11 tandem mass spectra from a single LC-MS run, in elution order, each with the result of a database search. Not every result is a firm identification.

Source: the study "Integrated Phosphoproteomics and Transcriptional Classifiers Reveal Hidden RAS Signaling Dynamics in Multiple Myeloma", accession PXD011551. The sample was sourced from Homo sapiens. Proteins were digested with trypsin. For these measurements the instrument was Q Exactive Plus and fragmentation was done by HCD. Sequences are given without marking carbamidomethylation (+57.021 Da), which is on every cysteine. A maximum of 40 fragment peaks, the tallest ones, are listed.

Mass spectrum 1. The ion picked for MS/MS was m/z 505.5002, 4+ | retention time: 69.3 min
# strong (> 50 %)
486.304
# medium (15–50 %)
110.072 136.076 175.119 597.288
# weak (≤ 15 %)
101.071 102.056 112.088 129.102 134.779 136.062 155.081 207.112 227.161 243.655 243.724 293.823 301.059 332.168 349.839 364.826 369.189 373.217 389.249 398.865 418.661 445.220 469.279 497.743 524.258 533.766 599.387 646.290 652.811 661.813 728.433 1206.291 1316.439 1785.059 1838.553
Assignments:
y1	175.119
y3	389.249
y4	486.304
y4^2+	243.655
y5	599.387
y6	728.433
b10^3+	364.826
b12^2+	646.290
y4-17	469.279
b10-98^2+	497.743
b12-98^2+	597.288
b13-98^2+	661.813
immonium Q	101.071
immonium E	102.056
immonium H	110.072
immonium R-17	112.088
Proposed sequence: RKNSTGSGHS[+79.9663]AQELPTIR
Match confidence: 30%
Not ruled out: RKNSTGS[+79.9663]GHSAQELPTIR (30%); RKNS[+79.9663]TGSGHSAQELPTIR (15%); RKNST[+79.9663]GSGHSAQELPTIR (10%)
Protein match: Unconventional prefoldin RPB5 interactor 1 (URI1, O94763)
Position in protein: 369-386

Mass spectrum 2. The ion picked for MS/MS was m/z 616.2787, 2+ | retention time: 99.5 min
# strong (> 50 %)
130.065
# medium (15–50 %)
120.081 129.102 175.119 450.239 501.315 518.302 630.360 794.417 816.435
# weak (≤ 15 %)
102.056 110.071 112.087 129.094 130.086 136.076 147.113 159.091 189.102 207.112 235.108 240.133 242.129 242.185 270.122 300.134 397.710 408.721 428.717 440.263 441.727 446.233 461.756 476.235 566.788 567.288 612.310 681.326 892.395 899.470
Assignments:
y1	175.119
y4	501.315
y5	630.360
y6	816.435
y6^2+	408.721
b2	235.108
y7-98	899.470
y7-98^2+	450.239
a2	207.112
prec-98^2+	567.288
immonium E	102.056
immonium R-17	112.087
immonium F	120.081
immonium W	159.091
Proposed sequence: FST[+79.9663]WEPTKR
Match confidence: 99%
Monoisotopic mass: 1230.5434 Da
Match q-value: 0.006
Protein match: Ubiquitin carboxyl-terminal hydrolase 22 (USP22, Q9UPT9)
Position in protein: 145-153

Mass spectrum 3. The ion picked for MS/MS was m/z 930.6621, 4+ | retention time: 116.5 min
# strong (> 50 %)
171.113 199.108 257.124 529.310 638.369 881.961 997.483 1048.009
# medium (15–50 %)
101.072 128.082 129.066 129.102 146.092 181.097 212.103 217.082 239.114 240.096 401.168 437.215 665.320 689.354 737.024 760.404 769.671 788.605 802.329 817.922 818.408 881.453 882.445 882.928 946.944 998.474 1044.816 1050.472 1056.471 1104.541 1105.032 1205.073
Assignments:
y5	529.310
y11^2+	638.369
y13^2+	760.404
y14^2+	817.922
y15^2+	882.445
y16^2+	946.944
y17^2+	997.483
y17^3+	665.320
y18^2+	1048.009
y19^2+	1104.541
y21^2+	1205.073
b2	257.124
b2-18	239.114
b2-17	240.096
b4-98	437.215
b7-18	802.329
a1	101.072
PT-28 internal	171.113
PT-18 internal	181.097
PT internal	199.108
PTSD internal	401.168
Proposed sequence: QQPT[+79.9663]PTSDSSSDSNLTTEEDEDRPEVHKPISGR
Match confidence: 35%
Not ruled out: QQPTPTS[+79.9663]DSSSDSNLTTEEDEDRPEVHKPISGR (10%); QQPTPTSDS[+79.9663]SSDSNLTTEEDEDRPEVHKPISGR (10%); QQPTPTSDSS[+79.9663]SDSNLTTEEDEDRPEVHKPISGR (10%)

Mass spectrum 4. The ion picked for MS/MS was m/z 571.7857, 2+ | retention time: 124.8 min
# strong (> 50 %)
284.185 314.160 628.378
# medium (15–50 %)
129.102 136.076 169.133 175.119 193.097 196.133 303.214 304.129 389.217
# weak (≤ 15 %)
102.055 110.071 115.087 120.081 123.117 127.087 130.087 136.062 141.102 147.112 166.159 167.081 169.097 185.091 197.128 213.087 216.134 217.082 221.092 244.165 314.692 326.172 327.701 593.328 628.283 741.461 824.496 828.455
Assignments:
y1	175.119
y2	303.214
y5	628.378
y5^2+	314.692
y6	741.461
b2	221.092
y7-98	824.496
b3-98	304.129
a2	193.097
PLD internal	326.172
immonium Y	136.076
Proposed sequence: GYT[+79.9663]IPLDKR
Match confidence: 99%
Monoisotopic mass: 1141.5533 Da
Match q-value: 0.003
Protein match: SNW domain-containing protein 1 (SNW1, Q13573)
Position in protein: 259-267

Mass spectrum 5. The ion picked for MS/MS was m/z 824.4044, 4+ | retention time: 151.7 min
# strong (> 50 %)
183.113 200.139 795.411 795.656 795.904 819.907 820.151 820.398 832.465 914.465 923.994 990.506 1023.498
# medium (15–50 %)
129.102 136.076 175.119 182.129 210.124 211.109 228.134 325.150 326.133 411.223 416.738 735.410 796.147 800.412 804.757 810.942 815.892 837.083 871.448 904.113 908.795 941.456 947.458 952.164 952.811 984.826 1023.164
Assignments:
y1	175.119
y3^2+	210.124
y6	735.410
y7	832.465
y7^2+	416.738
y14^2+	810.942
y16^2+	923.994
y21^3+	837.083
y23^3+	904.113
y25^3+	984.826
y26^3+	1023.164
b2	228.134
b2-17	211.109
b3-18	325.150
b3-17	326.133
a2	200.139
prec-18^4+	819.907
prec-17^4+	820.151
immonium Y	136.076
prec-17^4+ isotope	820.398
y26^3+ isotope	1023.498
Proposed sequence: QVDLESNPQNRS[+79.9663]PESRPSVVYPSTKFPR
Match confidence: 65%
Not ruled out: QVDLES[+79.9663]NPQNRSPESRPSVVYPSTKFPR (20%)
Protein match: Probable helicase with zinc finger domain (HELZ, P42694)
Position in protein: 1306-1333

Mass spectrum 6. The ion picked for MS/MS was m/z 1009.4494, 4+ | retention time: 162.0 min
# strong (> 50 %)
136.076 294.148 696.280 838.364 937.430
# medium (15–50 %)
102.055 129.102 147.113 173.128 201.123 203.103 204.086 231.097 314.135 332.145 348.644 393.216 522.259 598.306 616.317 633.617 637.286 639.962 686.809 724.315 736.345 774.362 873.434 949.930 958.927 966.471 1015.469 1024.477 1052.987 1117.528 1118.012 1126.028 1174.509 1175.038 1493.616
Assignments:
y1	147.113
y2	294.148
y3	393.216
y4	522.259
y5	637.286
y6	724.315
y7	838.364
y8	937.430
b5	696.280
b5^2+	348.644
b12^2+	686.809
b13^2+	736.345
b19^2+	1024.477
b20^2+	1052.987
y1-18	129.102
y7-64	774.362
y8-64	873.434
b5-98	598.306
b18-18^2+	958.927
b19-18^2+	1015.469
SL-28 internal	173.128
SL internal	201.123
TT internal	203.103
immonium E	102.055
immonium Y	136.076
Proposed sequence: RRTS[+79.9663]DPSAAVNHVSSTTSLGENYEDDDLVNSDEVM[+15.9949]K
Match confidence: 40%
Not ruled out: RRT[+79.9663]SDPSAAVNHVSSTTSLGENYEDDDLVNSDEVM[+15.9949]K (40%); RRTSDPS[+79.9663]AAVNHVSSTTSLGENYEDDDLVNSDEVM[+15.9949]K (5%)
Protein match: Atlastin-2 (ATL2, Q8NHH9)
Position in protein: 21-56

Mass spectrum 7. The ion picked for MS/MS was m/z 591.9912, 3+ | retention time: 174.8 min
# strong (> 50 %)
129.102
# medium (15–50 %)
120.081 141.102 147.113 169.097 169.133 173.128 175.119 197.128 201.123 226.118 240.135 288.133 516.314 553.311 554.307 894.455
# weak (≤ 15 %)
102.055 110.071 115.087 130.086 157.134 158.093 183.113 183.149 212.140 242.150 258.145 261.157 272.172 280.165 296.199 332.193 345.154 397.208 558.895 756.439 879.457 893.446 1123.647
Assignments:
y1	147.113
y2	261.157
y3	332.193
y5	516.314
y8	893.446
b2	258.145
y1-18	129.102
y1-17	130.086
y12-98	1123.647
b2-18	240.135
b3-18^2+	169.097
immonium E	102.055
Proposed sequence: KEPVVGGTLS[+79.9663]PLALANK
Match confidence: 90%
Monoisotopic mass: 1772.9438 Da
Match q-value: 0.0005
Protein match: Period circadian protein homolog 1 (PER1, O15534)
Position in protein: 695-711

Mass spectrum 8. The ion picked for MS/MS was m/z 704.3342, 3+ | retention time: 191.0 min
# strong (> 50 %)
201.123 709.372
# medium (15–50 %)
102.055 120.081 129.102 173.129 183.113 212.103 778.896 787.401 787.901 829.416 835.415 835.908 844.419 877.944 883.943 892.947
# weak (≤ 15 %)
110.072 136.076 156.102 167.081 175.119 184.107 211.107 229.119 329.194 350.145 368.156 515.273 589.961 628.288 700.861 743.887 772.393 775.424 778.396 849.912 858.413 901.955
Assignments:
y1	175.119
y3	329.194
y4	515.273
y6	775.424
y11^2+	709.372
b2	229.119
y11-17^2+	700.861
y12-98^2+	743.887
y13-98^2+	787.401
y14-98^2+	844.419
y15-98^2+	892.947
b2-18	211.107
a1	102.055
a2	201.123
PN-28 internal	184.107
PN internal	212.103
immonium F	120.081
immonium Y	136.076
y13-98^2+ isotope	787.901
Proposed sequence: EVPNSS[+79.9663]PPRYEFLWGPR
Match confidence: 90%
Monoisotopic mass: 2109.9673 Da
Protein match: Melanoma-associated antigen C1 (MAGEC1, O60732)
Position in protein: 1058-1074

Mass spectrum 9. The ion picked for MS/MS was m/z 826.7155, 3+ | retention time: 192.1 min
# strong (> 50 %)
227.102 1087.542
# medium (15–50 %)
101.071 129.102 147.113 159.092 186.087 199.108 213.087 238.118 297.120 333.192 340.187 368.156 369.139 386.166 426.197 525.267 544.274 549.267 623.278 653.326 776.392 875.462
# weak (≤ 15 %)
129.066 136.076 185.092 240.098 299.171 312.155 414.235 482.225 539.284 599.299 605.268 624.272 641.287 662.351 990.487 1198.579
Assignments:
y1	147.113
y2	333.192
y4	549.267
y5	662.351
y6	776.392
y7	875.462
y8	990.487
y9	1087.542
y9^2+	544.274
y1-18	129.102
y10-17	1198.579
y10-18^2+	599.299
b4-98	386.166
b7-98	641.287
a1	101.071
PS internal	185.092
GQ internal	186.087
PE-28 internal	199.108
PD internal	213.087
PE internal	227.102
LGQ internal	299.171
PDV internal	312.155
PEL internal	340.187
VNIS internal	414.235
PDVN internal	426.197
PSAPE internal	482.225
PELGQ internal	525.267
PDVNI internal	539.284
PELGQQ internal	653.326
immonium W	159.092
Proposed sequence: QSST[+79.9663]PSAPELGQQPDVNISEWK
Match confidence: 40%
Not ruled out: QSS[+79.9663]TPSAPELGQQPDVNISEWK (20%); QS[+79.9663]STPSAPELGQQPDVNISEWK (20%); QSSTPS[+79.9663]APELGQQPDVNISEWK (10%)
Protein match: Phosphorylase b kinase regulatory subunit beta (PHKB, Q93100)
Position in protein: 699-720

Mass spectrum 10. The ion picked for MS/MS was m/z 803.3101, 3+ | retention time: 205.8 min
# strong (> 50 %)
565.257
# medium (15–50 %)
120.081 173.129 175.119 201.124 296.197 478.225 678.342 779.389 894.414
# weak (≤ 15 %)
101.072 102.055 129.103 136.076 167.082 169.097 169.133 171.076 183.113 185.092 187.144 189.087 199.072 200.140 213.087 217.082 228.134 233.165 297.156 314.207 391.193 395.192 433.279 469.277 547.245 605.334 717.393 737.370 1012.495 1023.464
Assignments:
y1	175.119
y3	391.193
y4	478.225
y5	565.257
y6	678.342
y7	779.389
y8	894.414
y9	1023.464
b2	201.124
b3	314.207
y5-18	547.245
b2-18	183.113
b3-18	296.197
a2	173.129
DT-28 internal	189.087
DT-18 internal	199.072
DT internal	217.082
immonium E	102.055
immonium F	120.081
Proposed sequence: LSLFSDGDSS[+79.9663]ES[+79.9663]EDTLSSSER
Match confidence: 25%
Not ruled out: LSLFSDGDS[+79.9663]S[+79.9663]ESEDTLSSSER (25%); LSLFSDGDS[+79.9663]SES[+79.9663]EDTLSSSER (20%); LSLFS[+79.9663]DGDSS[+79.9663]ESEDTLSSSER (10%)

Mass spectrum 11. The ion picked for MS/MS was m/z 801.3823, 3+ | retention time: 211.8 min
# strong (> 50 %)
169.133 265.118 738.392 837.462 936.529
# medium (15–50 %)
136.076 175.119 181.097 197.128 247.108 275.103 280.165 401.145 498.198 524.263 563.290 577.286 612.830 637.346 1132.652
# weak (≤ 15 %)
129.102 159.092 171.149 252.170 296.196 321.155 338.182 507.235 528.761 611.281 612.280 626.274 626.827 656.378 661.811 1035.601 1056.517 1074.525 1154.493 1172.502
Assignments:
y1	175.119
y2	338.182
y3	524.263
y4	637.346
y5	738.392
y6	837.462
y7	936.529
y8	1035.601
y9	1132.652
y2-17	321.155
y3-17	507.235
b2-18	275.103
b10-98	1172.502
a2	265.118
PV-28 internal	169.133
PV internal	197.128
PVV internal	296.196
immonium Y	136.076
immonium W	159.092
Proposed sequence: EYGS[+79.9663]PLKAYT[+79.9663]PVVVTLWYR
Match confidence: 85%
Not ruled out: EYGS[+79.9663]PLKAY[+79.9663]TPVVVTLWYR (5%)
Monoisotopic mass: 2401.1161 Da
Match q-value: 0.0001
Protein match: Cyclin-dependent kinase 11B (CDK11B, P21127)
Position in protein: 586-604